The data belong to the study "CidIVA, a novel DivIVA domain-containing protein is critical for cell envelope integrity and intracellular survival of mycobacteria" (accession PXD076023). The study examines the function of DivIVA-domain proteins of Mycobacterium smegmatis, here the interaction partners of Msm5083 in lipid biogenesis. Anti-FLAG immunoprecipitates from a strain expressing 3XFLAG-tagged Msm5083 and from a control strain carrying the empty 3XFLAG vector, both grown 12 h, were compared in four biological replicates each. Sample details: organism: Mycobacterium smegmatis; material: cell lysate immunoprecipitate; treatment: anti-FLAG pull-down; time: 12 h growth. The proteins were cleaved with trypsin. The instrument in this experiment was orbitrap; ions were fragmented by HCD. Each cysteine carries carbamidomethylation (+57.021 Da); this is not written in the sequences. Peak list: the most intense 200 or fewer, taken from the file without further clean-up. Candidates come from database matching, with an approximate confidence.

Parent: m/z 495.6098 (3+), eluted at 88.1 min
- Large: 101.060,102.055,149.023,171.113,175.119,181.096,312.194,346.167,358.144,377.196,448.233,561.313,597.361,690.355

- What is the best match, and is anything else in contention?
  1. TPITALPTELAAMR: 99%

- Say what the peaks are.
  * 102.055 = E immonium
* 171.113 = a2
* 175.119 = y1
* 181.096 = b2-H2O
* 312.194 = b3
* 377.196 = y3
* 448.233 = y4
* 561.313 = y5
* 597.361 = b6
* 690.355 = y6

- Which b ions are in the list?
  b3 and b6.

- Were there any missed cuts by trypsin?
  No missed cleavages.

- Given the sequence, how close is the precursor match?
  The calculated m/z is 495.6096, so the error is +0.5 ppm.